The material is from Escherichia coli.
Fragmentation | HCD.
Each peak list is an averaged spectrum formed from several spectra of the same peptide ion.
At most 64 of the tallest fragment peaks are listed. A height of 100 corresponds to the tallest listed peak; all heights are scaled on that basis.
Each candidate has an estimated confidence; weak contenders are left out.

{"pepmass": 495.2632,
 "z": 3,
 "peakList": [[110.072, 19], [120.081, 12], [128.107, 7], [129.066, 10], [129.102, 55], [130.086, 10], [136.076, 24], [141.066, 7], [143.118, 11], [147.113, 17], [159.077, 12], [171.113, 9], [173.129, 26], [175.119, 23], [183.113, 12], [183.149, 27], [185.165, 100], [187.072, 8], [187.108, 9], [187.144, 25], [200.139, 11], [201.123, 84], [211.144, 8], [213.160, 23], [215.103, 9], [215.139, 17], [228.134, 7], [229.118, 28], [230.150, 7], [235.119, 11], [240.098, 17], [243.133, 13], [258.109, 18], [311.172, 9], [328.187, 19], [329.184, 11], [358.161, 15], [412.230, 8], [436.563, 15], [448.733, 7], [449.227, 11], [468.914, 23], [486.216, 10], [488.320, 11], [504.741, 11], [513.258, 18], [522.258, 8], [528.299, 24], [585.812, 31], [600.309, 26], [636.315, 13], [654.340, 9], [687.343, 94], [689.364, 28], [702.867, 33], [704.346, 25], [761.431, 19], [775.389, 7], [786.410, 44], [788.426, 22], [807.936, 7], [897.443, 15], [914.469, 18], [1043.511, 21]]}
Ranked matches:
1. LVDIEQVSSTH[Carbamidomethyl]AK - near certain, 99%
PTMs: carbamidomethylation on H11
Matched intensity: 58%
Backbone bonds with an ion: 9 of 12
From protein: DNA-directed RNA polymerase subunit alpha (rpoA, P0A7Z4)
Residues: 13-25
Protein's organism: Escherichia coli
Assigned peaks:
185.165	a(2)
687.343	y(6)
201.123	y(2)-NH3
129.102	y(1)-H2O
786.410	y(7)
229.118	internal DI
600.309	y(5)
213.160	b(2)
1043.511	y(9)
110.072	H immonium
328.187	b(3)
258.109	internal EQ
914.469	y(8)
215.139	internal IE-CO
240.098	internal EQ-H2O
147.113	y(1)
897.443	y(8)-NH3
358.161	internal DIE
636.315	y(11)^2
243.133	internal IE
200.139	y(2)-H2O
449.227	y(8)-NH3^2
486.216	internal DIEQ
130.086	y(1)-NH3
215.103	internal VD
187.108	internal VS
412.230	y(3)
522.258	y(9)^2
448.733	y(8)-H2O^2
228.134	internal QV